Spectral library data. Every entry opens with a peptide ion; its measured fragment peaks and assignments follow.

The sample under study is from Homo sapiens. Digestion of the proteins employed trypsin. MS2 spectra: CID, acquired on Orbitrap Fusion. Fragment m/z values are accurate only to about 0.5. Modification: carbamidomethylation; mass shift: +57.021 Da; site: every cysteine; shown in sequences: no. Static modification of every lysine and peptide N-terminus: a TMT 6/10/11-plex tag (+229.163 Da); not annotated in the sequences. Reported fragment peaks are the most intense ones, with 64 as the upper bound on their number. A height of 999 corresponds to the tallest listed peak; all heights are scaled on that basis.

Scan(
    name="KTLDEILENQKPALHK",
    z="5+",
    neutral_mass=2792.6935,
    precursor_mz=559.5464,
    mz=[230.14,257.17,376.35,377.34,397.80,421.40,458.78,465.53,469.80,473.35,477.99,505.17,513.41,514.35,523.50,524.31,536.19,537.20,539.08,542.36,543.99,544.68,547.32,548.13,548.96,550.04,551.06,552.11,553.12,576.45,577.78,579.26,580.02,581.04,594.99,600.72,605.46,610.16,614.63,621.11,626.48,627.54,632.30,636.55,637.55,651.22,652.13,655.78,660.76,661.90,667.60,668.58,694.39,697.67,701.08,723.60,724.67,725.93,752.21,758.13,761.15,761.90,794.63,836.60],
    height=[106,124,393,105,255,231,214,88,999,104,199,106,357,96,408,81,97,115,107,114,87,98,172,301,138,95,349,116,162,132,174,285,571,119,84,96,175,146,90,89,171,84,119,352,99,101,205,116,171,191,914,104,85,90,241,426,152,105,98,89,226,165,237,98],
    ann=["","","y1","y1 iso1","","","","","","","","","y2","y2 iso1","b5²⁺","","","","","","","","","","","","","","","","","","b6²⁺","","","","","","","","y3","y3 iso1","","b7²⁺","","","","","","","b11³⁺","","","y8²⁺ or y4","b8²⁺","b13³⁺","","","","b9²⁺","","","y5",""]
)
ID confidence: secure

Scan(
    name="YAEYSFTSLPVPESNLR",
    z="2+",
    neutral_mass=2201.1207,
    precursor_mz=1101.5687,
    mz=[376.38,715.43,843.35,900.17,901.05,905.95,911.53,912.56,969.82,972.24,983.62,990.62,999.68,1038.44,1046.69,1048.61,1050.32,1053.97,1056.72,1058.10,1061.54,1068.71,1069.61,1071.92,1077.26,1078.40,1080.11,1081.22,1083.76,1084.92,1086.79,1091.35,1111.71,1121.51,1142.61,1150.74,1161.72,1163.12,1168.48,1172.52,1178.54,1182.69,1233.68,1248.87,1256.93,1263.51,1273.69,1274.70,1291.65,1292.93,1294.80,1307.33,1406.64,1415.77,1438.87,1446.84,1487.81,1488.86,1501.94,1502.95,1509.83,1610.25,1738.86,1809.85],
    height=[175,305,187,301,481,107,999,146,191,211,146,230,149,117,108,204,121,136,156,237,126,204,201,186,141,148,230,244,196,163,109,114,108,140,183,155,129,136,225,155,209,140,212,126,152,112,501,268,291,111,128,173,135,154,218,130,148,147,179,131,133,110,113,113],
    ann=["","y6","b5","","","","y8","y8 iso1","","","","b6","","","","","","","","","","","","","","","","","","","","","y10","","","","","","","","b8","","","","","","b9-H2O","b9-H2O iso1","b9","","","","","","","y13","b11","b11 iso1","","","","","y15","y16"]
)
ID confidence: secure

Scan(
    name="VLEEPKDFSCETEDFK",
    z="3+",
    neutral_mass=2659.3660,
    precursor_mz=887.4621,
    mz=[329.31,376.31,442.35,523.37,524.34,571.41,572.40,603.45,635.49,636.49,638.41,672.42,700.41,701.41,702.46,709.23,752.37,753.07,818.79,829.44,833.01,835.29,835.96,857.30,868.54,869.66,872.80,881.64,897.07,947.82,981.22,982.05,997.64,998.59,1011.95,1012.74,1033.60,1036.75,1045.78,1060.84,1069.83,1070.63,1101.24,1110.35,1143.33,1144.15,1157.75,1158.59,1166.85,1167.70,1171.67,1172.63,1216.40,1217.25,1243.42,1244.42,1245.47,1252.37,1253.30,1254.22,1391.73,1392.67,1393.75,1438.68],
    height=[113,76,72,559,126,179,51,47,862,84,91,50,301,95,49,101,60,57,53,59,52,117,69,136,171,128,58,50,81,80,660,161,73,70,119,112,51,127,172,64,999,380,74,112,83,48,84,49,323,172,51,57,163,48,168,259,65,898,550,192,209,137,52,47],
    ann=["b1","y1","b2","y2","y2 iso1","b3","b3 iso1","","b7²⁺","","y3","a4","b4","b4 iso1","","b8²⁺","b9²⁺","","","","","","","","y5","","","p-H2O³⁺","b11²⁺","b12²⁺","y12²⁺","","y6","","b13²⁺","","","y13-H2O²⁺","y13²⁺","","b14²⁺","","y14-H2O²⁺","y14²⁺","b15²⁺","","y15-H2O²⁺ or y7","","y15²⁺","","","","","","","","","","","","y9","y9 iso1","",""]
)
ID confidence: secure